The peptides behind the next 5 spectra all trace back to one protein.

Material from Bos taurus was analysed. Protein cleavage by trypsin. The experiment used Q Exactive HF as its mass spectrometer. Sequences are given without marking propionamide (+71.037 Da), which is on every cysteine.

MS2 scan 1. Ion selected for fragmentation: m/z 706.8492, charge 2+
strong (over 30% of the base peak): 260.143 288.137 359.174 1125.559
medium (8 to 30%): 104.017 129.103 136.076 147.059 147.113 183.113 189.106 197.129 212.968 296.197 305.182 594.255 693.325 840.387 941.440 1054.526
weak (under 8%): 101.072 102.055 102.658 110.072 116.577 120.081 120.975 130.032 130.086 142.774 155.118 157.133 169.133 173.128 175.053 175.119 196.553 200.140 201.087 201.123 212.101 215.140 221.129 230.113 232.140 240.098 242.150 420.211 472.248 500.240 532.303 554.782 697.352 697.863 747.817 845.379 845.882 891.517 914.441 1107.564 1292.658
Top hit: CIALTFVCDGTK
Probability: 0.99
Ion assignments: a2 at 260.143; b3 at 359.174; y10 at 1125.559; b2 at 288.137; y8 at 941.440; a1 at 147.059; y5 at 594.255; y7 at 840.387; y9 at 1054.526; internal LT-H2O at 197.129; y6 at 693.325; y3 at 305.182; y1-H2O at 129.103; y1 at 147.113; imm. F at 120.081; internal LT at 215.140; y1-NH3 at 130.086; y4 at 420.211

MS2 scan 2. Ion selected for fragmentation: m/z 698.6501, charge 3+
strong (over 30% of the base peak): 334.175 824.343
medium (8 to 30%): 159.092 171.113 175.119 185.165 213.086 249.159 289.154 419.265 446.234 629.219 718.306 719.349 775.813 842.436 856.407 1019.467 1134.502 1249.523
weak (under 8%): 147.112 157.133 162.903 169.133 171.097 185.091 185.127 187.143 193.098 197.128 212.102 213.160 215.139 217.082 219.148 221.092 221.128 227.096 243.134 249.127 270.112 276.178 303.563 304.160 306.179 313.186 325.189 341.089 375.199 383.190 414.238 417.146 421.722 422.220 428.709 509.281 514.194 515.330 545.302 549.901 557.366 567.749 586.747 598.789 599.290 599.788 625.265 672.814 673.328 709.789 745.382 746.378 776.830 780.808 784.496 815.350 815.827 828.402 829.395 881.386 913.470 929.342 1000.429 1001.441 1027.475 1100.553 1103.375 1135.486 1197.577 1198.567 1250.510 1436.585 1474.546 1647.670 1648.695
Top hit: LGYIPDWDDYHCVAAER
Probability: 0.99
Ion assignments: y13^2+ at 824.343; b3 at 334.175; y7 at 856.407; y6 at 719.349; y11^2+ at 718.306; y12^2+ at 775.813; y8 at 1019.467; y1 at 175.119; y4 at 446.234; internal PD at 213.086; y9 at 1134.502; imm. W at 159.092; internal PDWDD at 629.219; y10 at 1249.523; b2 at 171.113; internal PDWD at 514.194; y5 at 545.302; y13-H2O^2+ at 815.350; internal PD-CO at 185.091; y10^2+ at 625.265; y13-NH3^2+ at 815.827; y13 at 1647.670; y9^2+ at 567.749; y7^2+ at 428.709; y11-NH3^2+ at 709.789; b13 at 1648.695; internal GY at 221.092; y3 at 375.199; internal GY-CO at 193.098; a3 at 306.179; y2 at 304.160

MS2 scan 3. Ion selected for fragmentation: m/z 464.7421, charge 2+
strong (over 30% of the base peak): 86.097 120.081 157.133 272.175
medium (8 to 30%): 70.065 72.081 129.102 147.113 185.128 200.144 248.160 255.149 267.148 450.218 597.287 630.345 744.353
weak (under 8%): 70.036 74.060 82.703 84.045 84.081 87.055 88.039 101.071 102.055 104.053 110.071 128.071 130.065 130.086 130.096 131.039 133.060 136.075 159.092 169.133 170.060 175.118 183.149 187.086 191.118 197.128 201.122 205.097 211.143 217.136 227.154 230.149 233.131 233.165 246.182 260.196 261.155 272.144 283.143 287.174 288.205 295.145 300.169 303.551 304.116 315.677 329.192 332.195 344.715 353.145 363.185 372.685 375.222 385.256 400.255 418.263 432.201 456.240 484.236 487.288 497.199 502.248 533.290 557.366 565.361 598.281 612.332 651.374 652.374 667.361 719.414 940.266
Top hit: AIFFSDTK
Probability: 0.99
Ion assignments: a2 at 157.133; imm. L/I at 86.097; imm. F at 120.081; b2 at 185.128; y6 at 744.353; y2 at 248.160; y5 at 597.287; y4 at 450.218; y1-H2O at 129.102; y1 at 147.113; internal FF-CO at 267.148; imm. K-NH3 at 84.081; internal FF at 295.145; imm. T at 74.060; y1-NH3 at 130.086; y3 at 363.185; y2-H2O at 230.149; internal FFSD at 497.199; imm. D at 88.039; b3 at 332.195; y6^2+ at 372.685

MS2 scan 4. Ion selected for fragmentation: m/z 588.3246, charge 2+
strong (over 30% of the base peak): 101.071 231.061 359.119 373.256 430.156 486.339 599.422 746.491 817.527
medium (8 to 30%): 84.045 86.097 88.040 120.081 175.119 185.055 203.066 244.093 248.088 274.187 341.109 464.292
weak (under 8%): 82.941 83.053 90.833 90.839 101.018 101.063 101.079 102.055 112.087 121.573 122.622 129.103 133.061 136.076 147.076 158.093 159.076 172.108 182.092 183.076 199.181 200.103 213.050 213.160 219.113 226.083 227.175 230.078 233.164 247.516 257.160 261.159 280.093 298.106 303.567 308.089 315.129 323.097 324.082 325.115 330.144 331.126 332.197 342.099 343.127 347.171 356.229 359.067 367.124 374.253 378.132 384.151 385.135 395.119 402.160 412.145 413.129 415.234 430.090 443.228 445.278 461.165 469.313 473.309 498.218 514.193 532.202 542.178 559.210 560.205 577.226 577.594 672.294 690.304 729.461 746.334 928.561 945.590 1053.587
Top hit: DDQAFLIVVR
Probability: 0.99
Ion assignments: y6 at 746.491; y5 at 599.422; y7 at 817.527; imm. Q at 101.071; y4 at 486.339; b3 at 359.119; y3 at 373.256; b2 at 231.061; b4 at 430.156; y1 at 175.119; a2 at 203.066; imm. Q-NH3 at 84.045; y2 at 274.187; imm. L/I at 86.097; b3-H2O at 341.109; imm. F at 120.081; a1 at 88.040; internal DQ at 244.093; y8 at 945.590; y8-NH3 at 928.561; internal QA at 200.103; b4-H2O at 412.145; b5 at 577.226; y2-NH3 at 257.160; b4-NH3 at 413.129; y3-NH3 at 356.229; internal DQA at 315.129; internal AF at 219.113; internal AFL at 332.197; internal QA-CO at 172.108; b6 at 690.304; internal LI-CO at 199.181; internal FL at 261.159; internal FLIV at 473.309; internal FL-CO at 233.164; internal QAF at 347.171; internal LI at 227.175; b5-H2O at 559.210; a3 at 331.126; b2-H2O at 213.050; y1-NH3 at 158.093; internal IV at 213.160; internal AFLI at 445.278; b6-H2O at 672.294; y6-NH3 at 729.461; a4 at 402.160; y4-NH3 at 469.313; imm. R-NH3 at 112.087

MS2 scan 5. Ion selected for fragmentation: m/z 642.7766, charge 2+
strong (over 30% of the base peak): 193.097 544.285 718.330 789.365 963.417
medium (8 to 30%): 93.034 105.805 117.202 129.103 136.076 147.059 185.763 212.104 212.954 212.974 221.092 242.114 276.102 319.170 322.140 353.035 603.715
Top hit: GYTCACPQGSR
Probability: 0.99
Ion assignments: y5 at 544.285; y7 at 789.365; y6 at 718.330; a2 at 193.097; y8 at 963.417; b2 at 221.092; imm. Y at 136.076; internal TC at 276.102; y3 at 319.170; b3 at 322.140

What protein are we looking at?
Low-density lipoprotein receptor-related protein 2 (LRP2, F1N6H1).